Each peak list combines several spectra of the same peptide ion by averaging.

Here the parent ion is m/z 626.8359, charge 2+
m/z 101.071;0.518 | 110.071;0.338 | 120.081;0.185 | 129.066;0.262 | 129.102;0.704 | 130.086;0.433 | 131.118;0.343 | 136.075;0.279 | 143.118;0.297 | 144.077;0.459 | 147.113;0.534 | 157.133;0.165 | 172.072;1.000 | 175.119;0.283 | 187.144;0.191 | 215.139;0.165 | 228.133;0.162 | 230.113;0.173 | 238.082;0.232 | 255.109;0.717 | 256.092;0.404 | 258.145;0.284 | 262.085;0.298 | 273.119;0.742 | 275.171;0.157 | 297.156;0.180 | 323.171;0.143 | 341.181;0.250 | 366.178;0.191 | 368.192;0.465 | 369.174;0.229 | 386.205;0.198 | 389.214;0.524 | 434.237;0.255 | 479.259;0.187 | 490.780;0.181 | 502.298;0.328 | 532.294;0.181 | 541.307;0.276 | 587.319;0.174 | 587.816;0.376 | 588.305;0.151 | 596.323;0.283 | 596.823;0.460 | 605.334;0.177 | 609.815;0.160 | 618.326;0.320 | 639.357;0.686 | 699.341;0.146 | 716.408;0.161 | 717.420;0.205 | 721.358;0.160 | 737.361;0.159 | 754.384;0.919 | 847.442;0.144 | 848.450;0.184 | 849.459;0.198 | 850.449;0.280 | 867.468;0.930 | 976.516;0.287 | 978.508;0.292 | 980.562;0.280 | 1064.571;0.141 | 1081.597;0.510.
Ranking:
  [Carbamyl]-QTLIDHLNQK (0.99)
Modified residues: carbamylation on the N-terminus
Elemental formula: C53H89N17O18
Calculated monoisotopic mass: 1251.6571 Da
Explained intensity: 69%
Bonds covered: 9 of 9
Species: Escherichia coli
Order taken from the database: none
Peak annotations: [(172.072, "b1"), (867.468, "y7"), (754.384, "y6"), (273.119, "b2"), (255.109, "b2-H2O"), (129.102, "y1-H2O"), (639.357, "y5"), (147.113, "y1"), (389.214, "y3"), (101.071, "imm(Q)"), (1081.597, "y9"), (368.192, "b3-H2O"), (144.077, "a1"), (130.086, "y1-NH3"), (256.092, "b2-NH3"), (110.071, "imm(H)"), (502.298, "y4"), (618.326, "prec-NH3++"), (978.508, "b8"), (258.145, "y2-NH3"), (850.449, "y7-NH3"), (541.307, "y9++"), (434.237, "y7++"), (369.174, "b3-NH3"), (386.205, "b3"), (849.459, "y7-H2O"), (366.178, "int IDH"), (187.144, "int TL-CO"), (479.259, "int LIDH"), (490.780, "y8++"), (532.294, "y9-H2O++"), (215.139, "int TL"), (228.133, "int LN"), (737.361, "y6-NH3"), (275.171, "y2"), (1064.571, "y9-NH3")]

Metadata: Sample source (organism): Escherichia coli. Fragmentation was done with HCD.